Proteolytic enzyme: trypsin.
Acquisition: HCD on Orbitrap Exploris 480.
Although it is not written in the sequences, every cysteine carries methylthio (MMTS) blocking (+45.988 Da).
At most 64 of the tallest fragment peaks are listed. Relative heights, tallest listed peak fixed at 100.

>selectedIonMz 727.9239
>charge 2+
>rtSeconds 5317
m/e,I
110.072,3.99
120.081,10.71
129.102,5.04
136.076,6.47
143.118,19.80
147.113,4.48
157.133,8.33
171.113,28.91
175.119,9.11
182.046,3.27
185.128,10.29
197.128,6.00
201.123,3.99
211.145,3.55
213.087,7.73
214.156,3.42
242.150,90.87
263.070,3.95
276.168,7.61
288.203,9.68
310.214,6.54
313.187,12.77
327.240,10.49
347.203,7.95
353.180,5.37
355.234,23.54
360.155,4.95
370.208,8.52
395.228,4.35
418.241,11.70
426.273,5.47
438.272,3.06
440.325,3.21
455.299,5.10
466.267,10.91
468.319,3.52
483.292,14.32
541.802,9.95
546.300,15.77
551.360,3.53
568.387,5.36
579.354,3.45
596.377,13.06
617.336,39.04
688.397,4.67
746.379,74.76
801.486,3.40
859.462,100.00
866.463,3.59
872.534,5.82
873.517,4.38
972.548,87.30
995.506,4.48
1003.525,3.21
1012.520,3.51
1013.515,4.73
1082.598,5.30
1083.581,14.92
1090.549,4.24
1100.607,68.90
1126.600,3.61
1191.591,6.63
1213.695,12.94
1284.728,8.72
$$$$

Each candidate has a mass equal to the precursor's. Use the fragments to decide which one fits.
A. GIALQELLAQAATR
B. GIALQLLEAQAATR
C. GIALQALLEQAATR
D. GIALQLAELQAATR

Option B. How many b and y ions match? 14 for A, 17 for B, 13 for C and 15 for D.

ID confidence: 0.99
Peak labels:
m/z 143.118: a2
m/z 157.133: internal IA-CO
m/z 171.113: b2
m/z 175.119: y1
m/z 185.128: internal IA
m/z 214.156: a3
m/z 242.150: b3
m/z 276.168: y2
m/z 313.187: internal ALQ
m/z 327.240: a4
m/z 347.203: y3
m/z 355.234: b4
m/z 418.241: y4
m/z 426.273: internal IALQ
m/z 455.299: a5
m/z 466.267: b5-NH3
m/z 468.319: internal LQLL
m/z 483.292: b5
m/z 541.802: y10-H2O(2+)
m/z 546.300: y5
m/z 579.354: b6-NH3
m/z 596.377: b6
m/z 617.336: y6
m/z 746.379: y7
m/z 859.462: y8
m/z 972.548: y9
m/z 1082.598: y10-H2O
m/z 1083.581: y10-NH3
m/z 1100.607: y10
m/z 1213.695: y11
m/z 1284.728: y12